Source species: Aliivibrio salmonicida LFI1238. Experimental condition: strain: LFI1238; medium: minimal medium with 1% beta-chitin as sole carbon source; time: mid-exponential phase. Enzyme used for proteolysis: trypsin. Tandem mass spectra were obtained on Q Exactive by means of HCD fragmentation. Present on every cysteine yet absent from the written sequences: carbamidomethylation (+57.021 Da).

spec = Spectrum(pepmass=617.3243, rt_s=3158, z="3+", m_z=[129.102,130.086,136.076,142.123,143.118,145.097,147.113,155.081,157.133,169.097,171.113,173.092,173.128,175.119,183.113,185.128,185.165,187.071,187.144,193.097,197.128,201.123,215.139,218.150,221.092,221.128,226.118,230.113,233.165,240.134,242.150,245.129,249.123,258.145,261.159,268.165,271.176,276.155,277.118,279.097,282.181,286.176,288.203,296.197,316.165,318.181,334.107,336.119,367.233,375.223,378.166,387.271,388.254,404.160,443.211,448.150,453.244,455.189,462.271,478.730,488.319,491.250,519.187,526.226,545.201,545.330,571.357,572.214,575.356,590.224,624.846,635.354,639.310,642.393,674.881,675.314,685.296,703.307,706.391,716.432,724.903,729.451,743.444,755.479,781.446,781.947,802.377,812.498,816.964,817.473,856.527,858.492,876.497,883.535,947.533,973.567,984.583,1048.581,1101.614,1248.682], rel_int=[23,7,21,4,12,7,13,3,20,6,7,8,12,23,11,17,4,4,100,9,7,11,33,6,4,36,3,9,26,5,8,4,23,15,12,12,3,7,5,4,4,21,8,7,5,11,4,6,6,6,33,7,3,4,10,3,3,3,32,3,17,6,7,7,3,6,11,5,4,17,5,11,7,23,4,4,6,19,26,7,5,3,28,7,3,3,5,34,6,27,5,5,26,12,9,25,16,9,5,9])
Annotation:
  175.119 y1
  288.203 y2
  488.319 y4
  635.354 y5
  318.181 y5^2
  706.391 y6
  876.497 y8
  947.533 y9
  1048.581 y10
  187.071 b2
  334.107 b3
  448.150 b5
  519.187 b6
  590.224 b7
  703.307 b8
  802.377 b9
  271.176 y2-NH3
  571.357 y5-CH4SO
  642.393 y6-CH4SO
  755.479 y7-CH4SO
  812.498 y8-CH4SO
  858.492 y8-H2O
  883.535 y9-CH4SO
  984.583 y10-CH4SO
  455.189 b6-CH4SO
  526.226 b7-CH4SO
  572.214 b7-H2O
  639.310 b8-CH4SO
  685.296 b8-H2O
  675.314 a8
ID: ADM(+15.99)GGAALVTAGLAM(+15.99)SILR
Match probability: 99%
Molecular formula: C77H136N22O26S2; Explained intensity: 30%; Cleavages seen: 14 of 18; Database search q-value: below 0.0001; Taxon: Aliivibrio salmonicida; Measured neutral mass: 1848.951 Da; Stretches of unproven order: A1-D2, G12-L13, S16-I17
Probably mixed in: TLAITVFDKELAGLVEK, charge 3, m/z 616.36; its peaks: y1 147.113, b2 215.139, y2 276.155, b3 286.176, y3 375.223, y5 545.330, y7 729.451, y10 1101.614, y11 1248.682